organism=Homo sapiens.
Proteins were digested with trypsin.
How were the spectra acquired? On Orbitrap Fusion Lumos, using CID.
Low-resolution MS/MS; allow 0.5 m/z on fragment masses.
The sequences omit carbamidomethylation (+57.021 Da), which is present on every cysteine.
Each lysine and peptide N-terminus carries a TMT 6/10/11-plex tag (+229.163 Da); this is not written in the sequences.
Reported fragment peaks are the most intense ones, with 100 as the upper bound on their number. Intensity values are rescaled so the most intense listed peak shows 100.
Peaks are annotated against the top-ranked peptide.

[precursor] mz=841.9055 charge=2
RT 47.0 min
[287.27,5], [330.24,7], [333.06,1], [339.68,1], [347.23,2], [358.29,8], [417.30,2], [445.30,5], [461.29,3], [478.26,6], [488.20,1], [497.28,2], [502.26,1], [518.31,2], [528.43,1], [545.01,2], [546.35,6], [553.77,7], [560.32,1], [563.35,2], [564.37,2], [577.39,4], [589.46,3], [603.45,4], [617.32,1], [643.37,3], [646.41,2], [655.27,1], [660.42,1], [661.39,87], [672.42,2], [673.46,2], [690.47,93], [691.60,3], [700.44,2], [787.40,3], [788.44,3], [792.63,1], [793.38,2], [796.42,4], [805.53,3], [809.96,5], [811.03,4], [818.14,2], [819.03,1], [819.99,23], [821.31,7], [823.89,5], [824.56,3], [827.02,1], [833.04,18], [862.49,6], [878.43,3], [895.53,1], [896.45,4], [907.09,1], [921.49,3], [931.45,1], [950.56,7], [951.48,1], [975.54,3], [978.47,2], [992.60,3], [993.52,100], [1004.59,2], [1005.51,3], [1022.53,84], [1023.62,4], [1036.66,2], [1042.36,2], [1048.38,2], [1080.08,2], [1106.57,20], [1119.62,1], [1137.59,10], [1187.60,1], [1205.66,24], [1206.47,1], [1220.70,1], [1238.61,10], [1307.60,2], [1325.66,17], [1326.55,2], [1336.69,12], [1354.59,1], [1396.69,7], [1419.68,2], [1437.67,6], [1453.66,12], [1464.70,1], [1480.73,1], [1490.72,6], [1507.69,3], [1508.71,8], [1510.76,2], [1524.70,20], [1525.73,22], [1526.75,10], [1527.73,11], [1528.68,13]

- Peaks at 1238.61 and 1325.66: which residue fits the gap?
  Spacing 87.05 -> serine (S), residue mass 87.03.

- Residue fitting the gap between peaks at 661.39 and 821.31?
  Measured gap 159.92 versus residue mass 160.03: a match to cysteine (C) with carbamidomethylation.

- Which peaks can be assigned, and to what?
  347.23 y3 +TAR; 478.26 y4 +M; 577.39 y5 +V; 690.47 y6 +L; 805.53 y7 +D; 862.49 y8 +G; 1022.53 y9 +C; 1137.59 y10 +D; 1238.61 y11 +T; 1325.66 y12 +S; 1396.69 y13 +A; 287.27 b1 +G; 358.29 b2 +A; 445.30 b3 +S; 546.35 b4 +T; 661.39 b5 +D; 821.31 b6 +C; 878.43 b7 +G; 993.52 b8 +D; 1106.57 b9 +L; 1205.66 b10 +V; 1336.69 b11 +M; 1437.67 b12 +T; 1508.71 b13 +A; 461.29 y4-NH3; 672.42 y6-H2O; 787.40 y7-H2O; 1004.59 y9-H2O; 1005.51 y9-NH3; 643.37 b5-H2O; 975.54 b8-H2O; 1419.68 b12-H2O; 1490.72 b13-H2O; 417.30 a3; 518.31 a4; 793.38 a6; 833.04 prec-H2O++; 691.60 y6 M+1; 1023.62 y9 M+1; 1206.47 b10 M+1; 1326.55 y12 M+1

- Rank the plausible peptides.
  GASTDCGDLVMTAR
Estimated probability: 99%
Alternatives: -

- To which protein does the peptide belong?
  2-5A-dependent ribonuclease (RNASEL, Q05823), residues 296 to 309.

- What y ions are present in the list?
  y3, y4, y5, y6, y7, y8, y9, y10, y11, y12 and y13.

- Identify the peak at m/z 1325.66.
  The signal at m/z 1325.66 is annotated y12: the last 12 residues (STDCGDLVMTAR), charge 1+.

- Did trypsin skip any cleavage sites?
  The peptide contains none.